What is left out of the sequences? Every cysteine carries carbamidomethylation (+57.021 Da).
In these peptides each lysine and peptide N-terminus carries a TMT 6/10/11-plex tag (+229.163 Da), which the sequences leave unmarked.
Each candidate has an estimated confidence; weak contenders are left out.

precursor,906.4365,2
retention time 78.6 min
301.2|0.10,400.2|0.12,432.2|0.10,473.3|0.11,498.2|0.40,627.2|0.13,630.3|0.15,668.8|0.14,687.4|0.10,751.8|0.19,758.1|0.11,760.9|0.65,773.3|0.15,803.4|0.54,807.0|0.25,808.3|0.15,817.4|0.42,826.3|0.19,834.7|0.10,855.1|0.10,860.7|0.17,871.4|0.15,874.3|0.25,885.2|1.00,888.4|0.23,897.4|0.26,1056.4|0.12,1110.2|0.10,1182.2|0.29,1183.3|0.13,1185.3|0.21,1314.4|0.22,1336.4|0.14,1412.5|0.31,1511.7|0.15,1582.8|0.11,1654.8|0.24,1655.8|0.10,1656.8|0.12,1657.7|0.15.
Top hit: AVTEGAQAVEEPSIC plus a sodium ion in place of a proton (+21.982 Da), site not determined, 0.90
Peaks accounted for: 627.2 y5, 855.1 y7, 1182.2 y11, 1412.5 y13, 1511.7 y14, 301.2 b1, 400.2 b2, 630.3 b4, 687.4 b5, 758.1 b6, 1056.4 b9, 1185.3 b10, 1336.4 b11, 473.3 a3, 897.4 parent-H2O++, 1183.3 y11 isotope

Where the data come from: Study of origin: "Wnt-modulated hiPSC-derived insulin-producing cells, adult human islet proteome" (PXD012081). Organism of origin: Homo sapiens. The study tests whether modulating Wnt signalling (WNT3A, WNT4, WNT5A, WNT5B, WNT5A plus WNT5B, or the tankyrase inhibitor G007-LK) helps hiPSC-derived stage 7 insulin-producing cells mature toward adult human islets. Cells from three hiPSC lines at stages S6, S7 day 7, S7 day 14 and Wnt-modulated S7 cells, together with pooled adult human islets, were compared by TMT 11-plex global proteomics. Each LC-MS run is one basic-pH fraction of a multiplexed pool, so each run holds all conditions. For digestion, trypsin was used. Note that the data were acquired on Orbitrap Fusion with CID fragmentation. Fragment masses are of low resolution, good to about 0.5 m/z.